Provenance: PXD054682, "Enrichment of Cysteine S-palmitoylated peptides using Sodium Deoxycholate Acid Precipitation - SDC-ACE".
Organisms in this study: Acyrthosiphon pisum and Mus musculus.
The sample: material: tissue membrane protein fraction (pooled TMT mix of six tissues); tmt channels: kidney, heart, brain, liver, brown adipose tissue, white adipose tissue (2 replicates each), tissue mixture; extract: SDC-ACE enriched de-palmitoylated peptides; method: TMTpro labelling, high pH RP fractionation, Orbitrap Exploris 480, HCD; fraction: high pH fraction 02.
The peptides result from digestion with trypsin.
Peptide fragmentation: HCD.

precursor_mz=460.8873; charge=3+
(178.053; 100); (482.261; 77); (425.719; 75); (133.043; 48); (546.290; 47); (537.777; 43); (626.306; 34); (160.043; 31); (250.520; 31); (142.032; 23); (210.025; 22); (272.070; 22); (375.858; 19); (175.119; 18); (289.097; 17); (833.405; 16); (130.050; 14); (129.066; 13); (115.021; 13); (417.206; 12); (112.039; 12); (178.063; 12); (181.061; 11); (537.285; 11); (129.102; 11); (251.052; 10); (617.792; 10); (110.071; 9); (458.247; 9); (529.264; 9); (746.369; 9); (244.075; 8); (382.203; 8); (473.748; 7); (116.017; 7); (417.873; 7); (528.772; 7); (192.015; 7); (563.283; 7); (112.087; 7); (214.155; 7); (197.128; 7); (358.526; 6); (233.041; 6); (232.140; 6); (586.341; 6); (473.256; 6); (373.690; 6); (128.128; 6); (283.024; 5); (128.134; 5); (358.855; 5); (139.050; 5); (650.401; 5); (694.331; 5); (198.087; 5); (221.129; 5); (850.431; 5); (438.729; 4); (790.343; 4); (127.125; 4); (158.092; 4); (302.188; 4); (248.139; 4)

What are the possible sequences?
[Acetyl]-SC[Carbamidomethyl]QISC[Carbamidomethyl]KSRGR (very high, 99%)

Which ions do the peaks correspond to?
482.26 y8++; 425.72 y7++; 133.04 imm C(cam); 546.29 y9++; 537.78 y9-NH3++; 626.31 y10++; 272.07 b2-H2O; 175.12 y1; 289.10 C[Carbamidomethyl]Q internal; 833.41 y7-NH3; 130.05 b1; 417.21 y7-NH3++; 537.29 y9-H2O++; 617.79 y10-NH3++; 458.25 y4-NH3; 746.37 y6-NH3; 382.20 y6++; 473.75 y8-NH3++; 417.87 y10+++; 112.09 imm R-NH3; 232.14 y2; 586.34 y5-NH3; 473.26 y8-H2O++; 373.69 y6-NH3++; 850.43 y7; 158.09 y1-NH3; 302.19 y5++